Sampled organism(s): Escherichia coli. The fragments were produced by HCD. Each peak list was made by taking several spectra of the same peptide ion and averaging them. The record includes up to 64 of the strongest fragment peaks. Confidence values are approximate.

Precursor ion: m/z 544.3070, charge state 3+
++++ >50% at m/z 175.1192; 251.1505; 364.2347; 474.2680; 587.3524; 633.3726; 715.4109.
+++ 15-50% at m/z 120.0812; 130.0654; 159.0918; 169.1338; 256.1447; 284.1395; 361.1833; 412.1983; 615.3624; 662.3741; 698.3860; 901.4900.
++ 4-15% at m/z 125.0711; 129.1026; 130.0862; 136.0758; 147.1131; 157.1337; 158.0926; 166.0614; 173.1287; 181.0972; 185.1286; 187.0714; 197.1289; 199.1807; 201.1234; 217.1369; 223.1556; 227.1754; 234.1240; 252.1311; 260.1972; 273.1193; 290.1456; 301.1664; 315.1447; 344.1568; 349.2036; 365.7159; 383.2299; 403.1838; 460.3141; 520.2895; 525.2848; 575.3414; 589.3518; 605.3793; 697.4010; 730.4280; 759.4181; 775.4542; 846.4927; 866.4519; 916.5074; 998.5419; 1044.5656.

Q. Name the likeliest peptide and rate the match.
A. LHLPTAPWQLLADR, confident, 99%

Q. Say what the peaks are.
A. 157.1337 LA-CO internal, 158.0926 y1-NH3, 159.0918 immonium W, 175.1192 y1, 181.0972 y3++, 185.1286 LA internal, 187.0714 AD internal, 199.1807 LL-CO internal, 223.1556 a2, 227.1754 LL internal, 251.1505 b2, 256.1447 PW-CO internal, 273.1193 y2-NH3, 284.1395 PW internal, 290.1456 y2, 315.1447 WQ internal, 344.1568 y3-NH3, 349.2036 y6-H2O++, 361.1833 y3, 364.2347 b3, 365.7159 b7++, 383.2299 LPTA internal, 412.1983 PWQ internal, 474.2680 y4, 525.2848 PWQL internal, 587.3524 y5, 605.3793 a6, 615.3624 b6-H2O, 633.3726 b6, 697.4010 y6-H2O, 698.3860 y6-NH3, 715.4109 y6, 730.4280 b7, 759.4181 y13++, 901.4900 y7, 916.5074 b8, 998.5419 y8, 1044.5656 b9

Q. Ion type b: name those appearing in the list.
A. b2, b3, b6, b7, b8 and b9.

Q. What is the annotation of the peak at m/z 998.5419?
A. The peak at m/z 998.5419 is y8: the last 8 residues (PWQLLADR), charge 1+.

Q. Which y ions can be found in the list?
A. y1, y2, y3, y4, y5, y6, y7, y8 and y13.